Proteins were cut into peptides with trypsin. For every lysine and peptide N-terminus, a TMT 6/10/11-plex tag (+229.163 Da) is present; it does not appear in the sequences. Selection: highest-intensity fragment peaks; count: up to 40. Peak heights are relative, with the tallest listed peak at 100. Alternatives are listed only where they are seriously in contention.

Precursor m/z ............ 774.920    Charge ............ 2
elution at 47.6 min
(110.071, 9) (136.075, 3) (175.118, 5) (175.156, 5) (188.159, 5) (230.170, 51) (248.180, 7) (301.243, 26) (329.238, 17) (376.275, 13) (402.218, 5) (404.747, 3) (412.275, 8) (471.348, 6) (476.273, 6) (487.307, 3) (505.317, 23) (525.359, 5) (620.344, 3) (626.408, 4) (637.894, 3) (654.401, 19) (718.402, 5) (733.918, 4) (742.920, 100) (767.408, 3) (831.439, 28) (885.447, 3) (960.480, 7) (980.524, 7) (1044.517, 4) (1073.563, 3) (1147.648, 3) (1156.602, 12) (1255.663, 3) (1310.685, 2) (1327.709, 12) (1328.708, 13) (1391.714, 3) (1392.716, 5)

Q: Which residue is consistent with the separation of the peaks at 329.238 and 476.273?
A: The gap comes to 147.035. The residue that fits is methionine (M) with oxidation, residue mass 147.035.

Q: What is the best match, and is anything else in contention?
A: VM[+15.9949]IEPNDEK
Posterior probability: 0.99

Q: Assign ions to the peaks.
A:
intact tag: 230.170
a1: 301.243
b1: 329.238
y1: 376.275
b2-CH4SO: 412.275
b2: 476.273
y2-H2O: 487.307
y2: 505.317
b3-CH4SO: 525.359
y3: 620.344
b4-CH4SO: 654.401
b4: 718.402
prec-CH4SO(2+): 742.920
y5: 831.439
y6: 960.480
b7-CH4SO: 980.524
b7: 1044.517
y7: 1073.563
y8-CH4SO: 1156.602

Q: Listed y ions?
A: y1, y2, y3, y5, y6 and y7.

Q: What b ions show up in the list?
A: b1, b2, b4 and b7.

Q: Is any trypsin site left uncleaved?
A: No site was missed.

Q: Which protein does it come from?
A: AP2 domain transcription factor, putative (PF3D7_0613800, C6KSY0), residues 1072 to 1080.